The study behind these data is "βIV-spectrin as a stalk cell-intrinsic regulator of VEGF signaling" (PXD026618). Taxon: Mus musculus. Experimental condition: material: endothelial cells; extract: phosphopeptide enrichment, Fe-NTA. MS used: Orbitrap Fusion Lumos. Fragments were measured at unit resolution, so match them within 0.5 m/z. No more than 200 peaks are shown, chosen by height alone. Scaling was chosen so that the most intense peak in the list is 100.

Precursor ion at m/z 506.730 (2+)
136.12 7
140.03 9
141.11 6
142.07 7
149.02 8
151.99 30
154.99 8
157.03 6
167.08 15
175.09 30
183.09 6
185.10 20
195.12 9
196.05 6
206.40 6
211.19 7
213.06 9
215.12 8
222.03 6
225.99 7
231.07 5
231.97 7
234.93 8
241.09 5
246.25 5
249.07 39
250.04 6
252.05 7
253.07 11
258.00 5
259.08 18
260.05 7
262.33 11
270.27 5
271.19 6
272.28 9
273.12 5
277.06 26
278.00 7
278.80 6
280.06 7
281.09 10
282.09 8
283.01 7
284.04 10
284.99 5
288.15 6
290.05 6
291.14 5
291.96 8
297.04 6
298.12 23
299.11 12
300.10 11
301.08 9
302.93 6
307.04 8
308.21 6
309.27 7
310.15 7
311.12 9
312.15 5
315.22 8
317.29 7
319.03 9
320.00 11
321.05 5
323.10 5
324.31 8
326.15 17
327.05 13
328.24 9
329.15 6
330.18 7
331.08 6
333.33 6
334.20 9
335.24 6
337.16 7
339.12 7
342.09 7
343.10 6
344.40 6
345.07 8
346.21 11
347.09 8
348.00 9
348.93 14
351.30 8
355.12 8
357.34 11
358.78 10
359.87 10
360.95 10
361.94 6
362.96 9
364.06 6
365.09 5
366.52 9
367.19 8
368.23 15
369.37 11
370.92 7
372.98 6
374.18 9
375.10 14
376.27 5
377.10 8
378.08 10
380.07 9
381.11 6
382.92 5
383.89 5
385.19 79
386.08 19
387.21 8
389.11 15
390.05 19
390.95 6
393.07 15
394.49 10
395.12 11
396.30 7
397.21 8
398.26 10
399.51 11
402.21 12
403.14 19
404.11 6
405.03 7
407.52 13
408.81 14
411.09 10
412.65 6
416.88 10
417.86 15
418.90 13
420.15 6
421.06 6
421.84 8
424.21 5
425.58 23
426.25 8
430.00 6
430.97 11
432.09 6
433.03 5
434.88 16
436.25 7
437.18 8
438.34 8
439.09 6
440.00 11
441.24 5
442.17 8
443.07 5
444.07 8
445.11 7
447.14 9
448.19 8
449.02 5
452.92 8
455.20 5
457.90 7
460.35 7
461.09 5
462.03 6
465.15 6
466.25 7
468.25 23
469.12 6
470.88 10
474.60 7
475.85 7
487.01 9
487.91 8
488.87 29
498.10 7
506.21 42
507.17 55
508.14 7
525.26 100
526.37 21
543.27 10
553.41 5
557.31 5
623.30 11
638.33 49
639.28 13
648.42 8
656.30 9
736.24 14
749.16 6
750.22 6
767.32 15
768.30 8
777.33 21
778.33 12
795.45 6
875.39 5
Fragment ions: 175.09 (y1) | 288.15 (y2) | 385.19 (y3) | 623.30 (y5) | 736.24 (y6) | 277.06 (b2) | 390.05 (b3) | 447.14 (b4) | 468.25 (y4-H3PO4) | 525.26 (y5-H3PO4) | 638.33 (y6-H3PO4) | 767.32 (y7-H3PO4) | 259.08 (b2-H2O) | 249.07 (a2) | 386.08 (y3 iso1) | 390.95 (b3 iso1) | 469.12 (y4-H3PO4 iso1) | 526.37 (y5-H3PO4 iso1) | 639.28 (y6-H3PO4 iso1) | 768.30 (y7-H3PO4 iso1)
Leading candidate: M[Oxidation]ELGT[Phospho]PLR (confidence 99%)
Formula: C39H70N11O16PS
Monoisotopic mass: 1011.4460 Da
Intensity explained: 24%
Bond coverage: 6 of 7
Source protein: Serine/arginine repetitive matrix protein 2 (Srrm2, Q8BTI8)
Protein positions: 951-958
Species: Mus musculus
Stretches of unproven order: M1-E2